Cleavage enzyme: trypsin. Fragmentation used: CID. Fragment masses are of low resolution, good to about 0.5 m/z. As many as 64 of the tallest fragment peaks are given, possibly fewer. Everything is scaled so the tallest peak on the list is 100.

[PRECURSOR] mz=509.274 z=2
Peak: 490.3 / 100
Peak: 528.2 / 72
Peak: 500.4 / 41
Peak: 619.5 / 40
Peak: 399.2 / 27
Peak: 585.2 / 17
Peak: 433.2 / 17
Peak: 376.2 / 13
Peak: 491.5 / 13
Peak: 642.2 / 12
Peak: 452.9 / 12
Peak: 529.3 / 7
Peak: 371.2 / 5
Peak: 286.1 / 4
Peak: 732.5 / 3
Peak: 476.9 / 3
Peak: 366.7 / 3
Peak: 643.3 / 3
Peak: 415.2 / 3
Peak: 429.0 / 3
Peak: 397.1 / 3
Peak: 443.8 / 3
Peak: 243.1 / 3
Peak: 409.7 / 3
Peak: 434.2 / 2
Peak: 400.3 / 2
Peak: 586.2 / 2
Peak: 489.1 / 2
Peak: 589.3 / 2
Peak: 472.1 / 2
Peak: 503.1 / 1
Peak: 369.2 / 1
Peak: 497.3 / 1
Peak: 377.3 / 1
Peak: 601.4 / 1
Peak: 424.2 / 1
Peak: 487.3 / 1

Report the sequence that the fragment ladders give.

The precursor ion at m/z 509.274 carries charge 2+, so its neutral mass is 1016.533 Da.

Starting from water plus a proton (19.018), the y series reads from the C-terminus:
y1 376.2: +357.2 = K(+229.16)
y2 433.2: +57.0 = G
y3 490.3: +57.1 = G
y4 619.5: +129.2 = E
y5 732.5: +113.0 = L/I
Gap between the last y ion and the whole peptide (MH+): 285.0 = a gap that may be E + R, or V + W (this step gives no order)

The b ladder begins at 1.007 (a proton) and is read from the N-terminus:
b(n) 286.1: +285.1 = a gap that may be E + R, or V + W (this step gives no order)
b(n) 399.2: +113.1 = L/I
b(n) 528.2: +129.0 = E
b(n) 585.2: +57.0 = G
b(n) 642.2: +57.0 = G
Going from the last b ion to the whole peptide (MH+ minus water): 357.3 = K(+229.16)

Together the steps give <285.1>LEGGK(tmt), with each open stretch written as its mass. L = Leu or Ile.

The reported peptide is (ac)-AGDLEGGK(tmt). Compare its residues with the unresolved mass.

(ac)-AGD accounts for the 285.1 gap (calc. 285.096).
Total: 1016.534 Da calculated, 1016.533 Da from the precursor.

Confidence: 99%
Annotated peaks: y(1) 376.2, y(2) 433.2, y(3) 490.3, y(4) 619.5, y(5) 732.5, y(5)^2 366.7, y(7)^2 452.9, b(3) 286.1, b(4) 399.2, b(5) 528.2, b(6) 585.2, b(7) 642.2, a(4) 371.2, precursor-18^2 500.4, y(1) iso1 377.3, b(4) iso1 400.3, y(2) iso1 434.2, y(3) iso1 491.5, b(5) iso1 529.3, b(6) iso1 586.2, b(7) iso1 643.3